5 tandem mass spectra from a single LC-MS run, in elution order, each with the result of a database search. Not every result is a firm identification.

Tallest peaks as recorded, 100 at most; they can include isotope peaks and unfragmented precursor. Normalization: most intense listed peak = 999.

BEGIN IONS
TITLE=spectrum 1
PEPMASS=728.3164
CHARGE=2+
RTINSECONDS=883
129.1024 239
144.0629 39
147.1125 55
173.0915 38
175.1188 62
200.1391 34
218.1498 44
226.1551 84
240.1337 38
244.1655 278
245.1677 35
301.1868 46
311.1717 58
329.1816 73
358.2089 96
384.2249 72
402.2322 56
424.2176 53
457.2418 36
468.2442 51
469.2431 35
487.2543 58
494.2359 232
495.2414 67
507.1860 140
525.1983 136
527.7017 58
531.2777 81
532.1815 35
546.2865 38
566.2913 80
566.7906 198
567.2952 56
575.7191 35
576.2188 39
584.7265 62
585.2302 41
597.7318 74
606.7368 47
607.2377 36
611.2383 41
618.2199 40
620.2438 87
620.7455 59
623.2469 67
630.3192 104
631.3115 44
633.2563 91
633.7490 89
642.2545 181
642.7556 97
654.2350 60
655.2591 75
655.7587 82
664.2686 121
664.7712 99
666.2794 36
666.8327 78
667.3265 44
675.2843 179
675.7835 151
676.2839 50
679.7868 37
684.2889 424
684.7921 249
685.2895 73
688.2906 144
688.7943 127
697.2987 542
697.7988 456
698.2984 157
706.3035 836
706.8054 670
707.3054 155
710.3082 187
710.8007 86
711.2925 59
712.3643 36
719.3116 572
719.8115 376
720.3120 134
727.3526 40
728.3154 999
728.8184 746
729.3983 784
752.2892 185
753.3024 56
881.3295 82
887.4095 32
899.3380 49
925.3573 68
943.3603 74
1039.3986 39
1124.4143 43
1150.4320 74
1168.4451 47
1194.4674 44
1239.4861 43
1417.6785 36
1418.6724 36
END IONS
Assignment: KAEGAATEEEGTPK, carrying a calcium ion in place of two protons (+37.947 Da) at an undetermined site
Assignment confidence: 0.90
Fragment ions: 147.1125 y1, 244.1655 y2, 402.2322 y4, 531.2777 y5, 664.2686 y13^2, 200.1391 b2, 329.1816 b3, 457.2418 b5, 925.3573 b9, 527.7017 b10^2, 606.7368 b12^2, 655.2591 b13^2, 129.1024 y1-18, 226.1551 y2-18, 384.2249 y4-18, 655.7587 y13-17^2, 311.1717 b3-18, 1194.4674 b12-18, 597.7318 b12-18^2, 301.1868 a3, 719.3116 precursor-18^2, 728.3154 precursor^2, 245.1677 y2+i, 607.2377 b12^2+i, 664.7712 y13^2+i, 719.8115 precursor-18^2+i, 720.3120 precursor-18^2+2i, 728.8184 precursor^2+i

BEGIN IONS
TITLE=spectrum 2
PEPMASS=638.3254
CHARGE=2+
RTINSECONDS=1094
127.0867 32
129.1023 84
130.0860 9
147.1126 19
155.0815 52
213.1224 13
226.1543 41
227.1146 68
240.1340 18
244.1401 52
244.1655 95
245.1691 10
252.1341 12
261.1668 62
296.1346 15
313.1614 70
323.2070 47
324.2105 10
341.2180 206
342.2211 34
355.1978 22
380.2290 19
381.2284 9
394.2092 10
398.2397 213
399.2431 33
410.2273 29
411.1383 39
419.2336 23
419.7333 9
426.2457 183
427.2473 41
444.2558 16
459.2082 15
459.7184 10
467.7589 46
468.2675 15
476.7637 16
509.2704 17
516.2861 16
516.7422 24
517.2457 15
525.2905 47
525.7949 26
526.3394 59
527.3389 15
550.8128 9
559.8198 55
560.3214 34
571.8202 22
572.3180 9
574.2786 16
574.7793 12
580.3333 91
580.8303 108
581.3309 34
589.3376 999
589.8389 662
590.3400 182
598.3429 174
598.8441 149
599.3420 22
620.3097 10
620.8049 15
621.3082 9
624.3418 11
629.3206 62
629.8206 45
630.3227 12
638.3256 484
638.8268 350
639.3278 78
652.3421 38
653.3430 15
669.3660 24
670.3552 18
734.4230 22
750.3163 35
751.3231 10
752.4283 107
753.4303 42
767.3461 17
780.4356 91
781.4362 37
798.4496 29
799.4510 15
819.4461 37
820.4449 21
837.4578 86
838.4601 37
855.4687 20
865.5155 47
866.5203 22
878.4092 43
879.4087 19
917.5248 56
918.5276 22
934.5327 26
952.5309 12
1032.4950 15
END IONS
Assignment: SRS(+79.97)LPEKGPPK
Assignment confidence: 0.98
Elemental formula: C52H91N16O19P
Mass error: -1.7 ppm
Fragment ions: 147.1126 y1, 244.1655 y2, 341.2180 y3, 398.2397 y4, 526.3394 y5, 752.4283 y7, 865.5155 y8, 244.1401 b2, 411.1383 b3, 750.3163 b6, 878.4092 b7, 1032.4950 b9, 516.7422 b9^2, 129.1023 y1-18, 130.0860 y1-17, 226.1543 y2-18, 323.2070 y3-18, 380.2290 y4-18, 734.4230 y7-18, 934.5327 y9-98, 227.1146 b2-17, 313.1614 b3-98, 426.2457 b4-98, 652.3421 b6-98, 780.4356 b7-98, 837.4578 b8-98, 419.2336 b8-98^2, 467.7589 b9-98^2, 516.2861 b10-98^2, 589.3376 precursor-98^2, 629.3206 precursor-18^2, 638.3256 precursor^2, 127.0867 GP-28 internal, 155.0815 GP internal, 252.1341 GPP internal, 355.1978 PEK internal, 509.2704 PEKGP internal, 245.1691 y2+i, 324.2105 y3-18+i, 342.2211 y3+i, 381.2284 y4-18+i, 399.2431 y4+i, 419.7333 b8-98^2+i, 427.2473 b4-98+i, 517.2457 b9^2+i, 527.3389 y5+i, 589.8389 precursor-98^2+i, 590.3400 precursor-98^2+2i, 629.8206 precursor-18^2+i, 630.3227 precursor-18^2+2i, 638.8268 precursor^2+i, 639.3278 precursor^2+2i, 653.3430 b6-98+i, 751.3231 b6+i, 753.4303 y7+i, 781.4362 b7-98+i, 838.4601 b8-98+i, 866.5203 y8+i, 879.4087 b7+i

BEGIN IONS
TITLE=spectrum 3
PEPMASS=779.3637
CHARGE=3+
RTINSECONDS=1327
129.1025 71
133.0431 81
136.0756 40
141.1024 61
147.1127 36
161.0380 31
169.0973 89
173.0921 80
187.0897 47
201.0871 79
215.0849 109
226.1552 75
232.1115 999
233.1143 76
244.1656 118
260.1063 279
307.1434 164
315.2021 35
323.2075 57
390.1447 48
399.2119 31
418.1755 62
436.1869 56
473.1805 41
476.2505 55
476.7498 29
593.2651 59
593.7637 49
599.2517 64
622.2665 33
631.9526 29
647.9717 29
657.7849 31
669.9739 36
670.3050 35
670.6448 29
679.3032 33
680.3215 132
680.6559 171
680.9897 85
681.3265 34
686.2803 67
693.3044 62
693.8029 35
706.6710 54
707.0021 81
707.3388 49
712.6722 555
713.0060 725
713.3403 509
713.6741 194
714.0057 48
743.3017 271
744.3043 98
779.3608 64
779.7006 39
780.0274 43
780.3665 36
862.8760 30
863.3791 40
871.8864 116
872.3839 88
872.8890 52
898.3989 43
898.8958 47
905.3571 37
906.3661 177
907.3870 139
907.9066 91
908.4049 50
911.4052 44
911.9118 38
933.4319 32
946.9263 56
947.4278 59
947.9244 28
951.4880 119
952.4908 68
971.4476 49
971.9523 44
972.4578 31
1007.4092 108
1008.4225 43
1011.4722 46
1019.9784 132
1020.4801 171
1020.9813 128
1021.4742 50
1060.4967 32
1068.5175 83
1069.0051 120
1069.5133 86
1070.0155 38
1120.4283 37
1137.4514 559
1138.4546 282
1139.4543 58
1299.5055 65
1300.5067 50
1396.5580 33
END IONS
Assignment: AEPPKAPEQEQAAPGPAAGGEAPK plus a calcium ion in place of two protons (+37.947 Da), site not determined
Assignment confidence: 0.90
Fragment ions: 147.1127 y1, 244.1656 y2, 315.2021 y3, 399.2119 y9^2, 951.4880 y11, 476.2505 y11^2, 871.8864 y18^2, 971.4476 y20^2, 1019.9784 y21^2, 680.3215 y21^3, 712.6722 y22^3, 201.0871 b2, 622.2665 b11^2, 657.7849 b12^2, 693.3044 b13^2, 946.9263 b20^2, 129.1025 y1-18, 226.1552 y2-18, 862.8760 y18-18^2, 863.3791 y18-17^2, 898.3989 y19-18^2, 1011.4722 y21-17^2, 173.0921 a2, 779.3608 precursor^3, 323.2075 PPK internal, 476.7498 y11^2+i, 680.6559 y21^3+i, 680.9897 y21^3+2i, 681.3265 y21^3+3i, 693.8029 b13^2+i, 713.0060 y22^3+i, 713.3403 y22^3+2i, 713.6741 y22^3+3i, 779.7006 precursor^3+i, 872.3839 y18^2+i, 872.8890 y18^2+2i, 898.8958 y19-18^2+i, 947.4278 b20^2+i, 947.9244 b20^2+2i, 952.4908 y11+i, 971.9523 y20^2+i, 972.4578 y20^2+2i, 1020.4801 y21^2+i, 1020.9813 y21^2+2i, 1021.4742 y21^2+3i

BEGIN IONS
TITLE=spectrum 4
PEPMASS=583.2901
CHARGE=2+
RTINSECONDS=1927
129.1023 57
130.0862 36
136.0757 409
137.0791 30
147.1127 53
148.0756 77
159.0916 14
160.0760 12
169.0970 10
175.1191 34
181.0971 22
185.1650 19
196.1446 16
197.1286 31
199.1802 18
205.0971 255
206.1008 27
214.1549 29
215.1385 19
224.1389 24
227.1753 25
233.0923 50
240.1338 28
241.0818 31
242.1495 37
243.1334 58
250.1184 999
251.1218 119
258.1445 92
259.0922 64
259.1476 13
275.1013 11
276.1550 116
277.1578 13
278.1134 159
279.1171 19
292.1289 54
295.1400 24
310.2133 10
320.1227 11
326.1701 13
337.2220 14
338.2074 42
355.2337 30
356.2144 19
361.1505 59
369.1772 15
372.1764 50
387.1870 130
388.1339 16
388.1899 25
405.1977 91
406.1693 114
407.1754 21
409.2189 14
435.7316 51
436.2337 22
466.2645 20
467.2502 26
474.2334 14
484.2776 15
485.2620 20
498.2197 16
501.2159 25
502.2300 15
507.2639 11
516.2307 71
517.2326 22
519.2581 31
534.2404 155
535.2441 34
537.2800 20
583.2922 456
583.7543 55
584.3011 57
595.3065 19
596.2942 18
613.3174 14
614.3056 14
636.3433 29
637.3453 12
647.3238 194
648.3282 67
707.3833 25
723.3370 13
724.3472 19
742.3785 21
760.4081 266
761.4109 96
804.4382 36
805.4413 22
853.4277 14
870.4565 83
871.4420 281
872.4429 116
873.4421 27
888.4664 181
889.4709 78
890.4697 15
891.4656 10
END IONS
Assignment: (+57.02)-GYQLLEEEK
Assignment confidence: 0.65
Fragment ions: 147.1127 y1, 276.1550 y2, 405.1977 y3, 534.2404 y4, 647.3238 y5, 760.4081 y6, 888.4664 y7, 278.1134 b2, 406.1693 b3, 519.2581 b4, 129.1023 y1-18, 130.0862 y1-17, 258.1445 y2-18, 387.1870 y3-18, 516.2307 y4-18, 870.4565 y7-18, 871.4420 y7-17, 435.7316 y7-18^2, 502.2300 b4-17, 250.1184 a2, 583.2922 precursor^2, 199.1802 LL-28 internal, 214.1549 QL-28 internal, 215.1385 LE-28 internal, 227.1753 LL internal, 241.0818 EE-18 internal, 242.1495 QL internal, 243.1334 LE internal, 259.0922 EE internal, 292.1289 YQ internal, 355.2337 QLL internal, 372.1764 LEE internal, 388.1339 EEE internal, 484.2776 QLLE internal, 485.2620 LLEE internal, 501.2159 LEEE internal, 136.0757 imm. Y, 137.0791 imm. Y+i, 251.1218 a2+i, 259.1476 y2-18+i, 277.1578 y2+i, 279.1171 b2+i, 388.1899 y3-18+i, 407.1754 b3+i, 436.2337 y7-18^2+i, 517.2326 y4-18+i, 535.2441 y4+i, 648.3282 y5+i, 761.4109 y6+i, 872.4429 y7-17+i, 873.4421 y7-17+2i, 889.4709 y7+i, 890.4697 y7+2i, 891.4656 y7+3i

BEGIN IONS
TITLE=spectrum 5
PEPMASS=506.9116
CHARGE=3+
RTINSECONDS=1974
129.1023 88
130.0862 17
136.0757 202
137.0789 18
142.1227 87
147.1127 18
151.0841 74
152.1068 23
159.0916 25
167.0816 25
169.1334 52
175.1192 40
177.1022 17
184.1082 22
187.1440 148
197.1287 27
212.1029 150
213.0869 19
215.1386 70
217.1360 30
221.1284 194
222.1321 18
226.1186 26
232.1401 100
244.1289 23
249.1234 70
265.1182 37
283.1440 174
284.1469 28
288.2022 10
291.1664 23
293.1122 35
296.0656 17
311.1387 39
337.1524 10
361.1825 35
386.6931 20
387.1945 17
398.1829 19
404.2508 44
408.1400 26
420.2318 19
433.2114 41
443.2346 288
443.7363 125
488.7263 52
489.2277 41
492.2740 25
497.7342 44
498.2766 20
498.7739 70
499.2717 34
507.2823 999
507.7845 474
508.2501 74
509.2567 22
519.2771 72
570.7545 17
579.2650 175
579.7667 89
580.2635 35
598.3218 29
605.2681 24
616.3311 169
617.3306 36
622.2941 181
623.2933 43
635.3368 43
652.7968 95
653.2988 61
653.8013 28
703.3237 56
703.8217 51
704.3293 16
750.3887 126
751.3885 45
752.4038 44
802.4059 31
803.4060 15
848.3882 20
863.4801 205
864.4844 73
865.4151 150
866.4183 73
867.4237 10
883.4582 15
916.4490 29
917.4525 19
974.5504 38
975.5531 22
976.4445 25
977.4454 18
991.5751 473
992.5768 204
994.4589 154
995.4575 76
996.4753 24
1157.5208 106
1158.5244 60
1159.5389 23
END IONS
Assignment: ITFYEDKNFQ(+0.98)GR
Assignment confidence: 0.98
Elemental formula: C69H99N17O22
Mass error: -1.4 ppm
Fragment ions: 175.1192 y1, 232.1401 y2, 361.1825 y3, 622.2941 y5, 750.3887 y6, 865.4151 y7, 433.2114 y7^2, 994.4589 y8, 497.7342 y8^2, 1157.5208 y9, 579.2650 y9^2, 652.7968 y10^2, 703.3237 y11^2, 215.1386 b2, 605.2681 y5-17, 848.3882 y7-17, 976.4445 y8-18, 488.7263 y8-18^2, 570.7545 y9-17^2, 197.1287 b2-18, 187.1440 a2, 408.1400 YED internal, 136.0757 imm. Y, 137.0789 imm. Y+i, 489.2277 y8-18^2+i, 579.7667 y9^2+i, 580.2635 y9^2+2i, 623.2933 y5+i, 653.2988 y10^2+i, 653.8013 y10^2+2i, 703.8217 y11^2+i, 704.3293 y11^2+2i, 751.3885 y6+i, 866.4183 y7+i, 867.4237 y7+2i, 977.4454 y8-18+i, 995.4575 y8+i, 1158.5244 y9+i

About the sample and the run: The biological source of the sample is Homo sapiens. The study quantifies dehydroalanine and dehydrobutyrine modifications on human lens proteins as a function of donor age and age-related nuclear cataract. Lenses from donors of different age groups, with or without cataract, were dissected into regions and fractionated by solubility before label-free proteomics. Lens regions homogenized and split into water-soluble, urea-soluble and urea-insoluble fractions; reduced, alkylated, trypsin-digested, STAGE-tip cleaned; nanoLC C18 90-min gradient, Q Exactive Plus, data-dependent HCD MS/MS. Conditions of this sample: material: lens fiber cells; extract: urea-insoluble fraction. The proteins had been digested by trypsin. Fragmentation was carried out by HCD.